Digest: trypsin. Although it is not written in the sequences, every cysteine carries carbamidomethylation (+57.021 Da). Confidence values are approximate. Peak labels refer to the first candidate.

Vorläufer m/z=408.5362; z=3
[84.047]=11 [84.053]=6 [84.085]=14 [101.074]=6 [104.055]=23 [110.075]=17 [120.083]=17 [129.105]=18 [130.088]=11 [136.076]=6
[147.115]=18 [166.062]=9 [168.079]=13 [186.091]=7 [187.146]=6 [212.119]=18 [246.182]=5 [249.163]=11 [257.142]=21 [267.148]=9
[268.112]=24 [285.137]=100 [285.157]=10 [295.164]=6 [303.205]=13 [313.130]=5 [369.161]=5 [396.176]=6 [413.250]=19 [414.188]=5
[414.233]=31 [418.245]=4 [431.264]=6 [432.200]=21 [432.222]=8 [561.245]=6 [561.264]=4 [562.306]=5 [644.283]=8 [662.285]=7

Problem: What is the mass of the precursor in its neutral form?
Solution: It comes to 1222.587 Da, via (m/z − 1.00728) × 3.

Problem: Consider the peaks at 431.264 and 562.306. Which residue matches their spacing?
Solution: Between the peaks lies a gap of 131.042, matching methionine (M), for which the residue mass is 131.040.

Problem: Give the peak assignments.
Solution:
285.14: b2
414.23: y4-NH3
104.06: immonium M
257.14: a2
432.20: b3
413.25: y4-H2O
147.12: y1
110.08: immonium H
120.08: immonium F
303.21: y3
130.09: y1-NH3
285.16: internal QGV
644.28: b5-H2O
662.29: b5
431.26: y4
561.25: b4
562.31: y5
246.18: y2
414.19: b3-H2O

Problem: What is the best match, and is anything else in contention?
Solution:
1) FHFETMQGVK (near certain)

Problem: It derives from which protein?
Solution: Catalase (katA, Q9ZKX5, Helicobacter pylori), residues 215 to 224.

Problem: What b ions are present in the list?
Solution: b2, b3, b4 and b5.

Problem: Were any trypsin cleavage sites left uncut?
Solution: It has none.